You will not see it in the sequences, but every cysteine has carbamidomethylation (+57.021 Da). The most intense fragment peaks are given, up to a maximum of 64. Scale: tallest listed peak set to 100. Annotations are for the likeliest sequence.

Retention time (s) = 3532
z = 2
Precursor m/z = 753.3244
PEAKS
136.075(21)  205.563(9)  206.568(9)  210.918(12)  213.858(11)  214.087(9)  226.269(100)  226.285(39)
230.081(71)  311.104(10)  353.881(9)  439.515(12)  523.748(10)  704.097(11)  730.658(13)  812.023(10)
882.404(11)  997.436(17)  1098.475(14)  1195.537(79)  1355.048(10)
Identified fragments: 882.404 = y7, 997.436 = y8 +D, 1098.475 = y9 +T, 1195.537 = y10 +P, 311.104 = b2 +YM[Oxidation], 136.075 = Y immonium
Top hit: YM[Oxidation]PTDCEAAYIR (fairly confident)
PTMs: oxidation on M2
Molecular formula: C64H96N16O22S2
Precursor mass error: +1.1 ppm
Explained intensity: 31%
Bonds covered: 4 of 11
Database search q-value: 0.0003
Taxon: Chlamydomonas reinhardtii
Measured neutral mass: 1504.634 Da
Residues whose order the peaks leave open: Y1-M2, C6-R12

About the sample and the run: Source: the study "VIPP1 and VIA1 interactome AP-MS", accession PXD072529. Organisms in this study: Synechocystis sp. PCC 6803 and Chlamydomonas reinhardtii. Proteolysis was carried out with trypsin. The fragments were produced by HCD.